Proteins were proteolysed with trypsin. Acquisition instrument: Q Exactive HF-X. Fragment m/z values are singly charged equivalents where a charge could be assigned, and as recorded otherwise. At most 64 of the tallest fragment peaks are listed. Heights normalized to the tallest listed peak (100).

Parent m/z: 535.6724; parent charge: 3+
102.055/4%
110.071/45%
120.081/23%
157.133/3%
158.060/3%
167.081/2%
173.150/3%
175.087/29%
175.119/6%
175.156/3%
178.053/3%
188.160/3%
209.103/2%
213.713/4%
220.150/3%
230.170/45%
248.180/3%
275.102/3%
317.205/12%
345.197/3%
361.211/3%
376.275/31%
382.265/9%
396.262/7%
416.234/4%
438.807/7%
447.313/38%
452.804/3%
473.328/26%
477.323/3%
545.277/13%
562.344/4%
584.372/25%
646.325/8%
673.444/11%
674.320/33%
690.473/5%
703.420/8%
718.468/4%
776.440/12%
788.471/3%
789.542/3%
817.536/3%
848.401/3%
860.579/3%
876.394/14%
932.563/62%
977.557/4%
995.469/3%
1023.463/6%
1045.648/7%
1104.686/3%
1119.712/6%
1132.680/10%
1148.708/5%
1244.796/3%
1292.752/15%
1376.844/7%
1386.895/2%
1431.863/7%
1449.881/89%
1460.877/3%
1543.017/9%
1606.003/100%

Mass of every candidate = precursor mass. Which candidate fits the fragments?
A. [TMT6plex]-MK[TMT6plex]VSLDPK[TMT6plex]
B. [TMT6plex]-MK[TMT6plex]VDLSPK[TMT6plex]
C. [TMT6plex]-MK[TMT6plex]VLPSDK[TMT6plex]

B fits best.

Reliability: 0.99
Ions assigned: 932.56 b4; 230.17 intact tag; 376.28 y1; 473.33 y2; 673.44 y4; 1132.68 b6; 1045.65 b5; 690.47 a2; 718.47 b2; 361.21 b1; 1244.80 y7; 1104.69 a6; 788.47 y5; 789.54 a3; 817.54 b3